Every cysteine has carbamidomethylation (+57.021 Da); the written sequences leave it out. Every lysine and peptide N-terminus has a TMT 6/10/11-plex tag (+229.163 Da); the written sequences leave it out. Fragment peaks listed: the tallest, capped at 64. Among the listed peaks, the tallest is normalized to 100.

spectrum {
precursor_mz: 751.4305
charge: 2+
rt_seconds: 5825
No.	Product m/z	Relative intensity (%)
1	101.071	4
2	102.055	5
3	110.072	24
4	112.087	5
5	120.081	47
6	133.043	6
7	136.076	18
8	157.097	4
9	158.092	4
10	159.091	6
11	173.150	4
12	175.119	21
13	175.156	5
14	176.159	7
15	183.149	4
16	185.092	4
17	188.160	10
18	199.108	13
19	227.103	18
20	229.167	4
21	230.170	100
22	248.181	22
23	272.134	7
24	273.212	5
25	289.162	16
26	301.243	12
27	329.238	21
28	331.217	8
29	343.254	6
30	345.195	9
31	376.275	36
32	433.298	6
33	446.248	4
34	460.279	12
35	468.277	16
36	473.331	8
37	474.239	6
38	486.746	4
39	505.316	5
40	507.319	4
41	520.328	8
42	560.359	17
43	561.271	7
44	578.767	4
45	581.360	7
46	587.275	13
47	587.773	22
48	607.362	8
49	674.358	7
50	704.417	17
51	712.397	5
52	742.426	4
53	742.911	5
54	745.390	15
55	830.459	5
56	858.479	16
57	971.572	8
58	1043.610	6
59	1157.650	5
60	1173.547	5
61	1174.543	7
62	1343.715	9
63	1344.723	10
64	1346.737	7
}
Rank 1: DESLALLIENR, probability 90%
Molecular formula: C62[13C]4H113N16[15N]O22; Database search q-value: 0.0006; Order not shown by the fragments: I8-E9
What each peak is: imm. E = 102.055, imm. R-NH3 = 112.087, y1-NH3 = 158.092, y1 = 175.119, intact tag = 230.170, y2-NH3 = 272.134, y2 = 289.162, b1 = 345.195, a2 = 446.248, b2 = 474.239, b3 = 561.271, b4 = 674.358, p-H2O 2+ = 742.426, p-NH3 2+ = 742.911, b5 = 745.390, b6 = 858.479, b7 = 971.572, y10 = 1157.650
Probable second peptide in the scan: THIMGSDSDIFTNIGTPEFPSSGK, charge 4, m/z 749.88; its peaks: y1 = 376.275, y2 = 433.298, b2 = 468.277, y3 = 520.328, b3 = 581.360, y4 = 607.362, y5 = 704.417, b4 = 712.397, b9 = 1173.547

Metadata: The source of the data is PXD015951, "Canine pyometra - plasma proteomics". Taxon: Canis lupus familiaris. Sample conditions: material: blood plasma. Proteins were digested with trypsin. The instrument was Q Exactive Plus.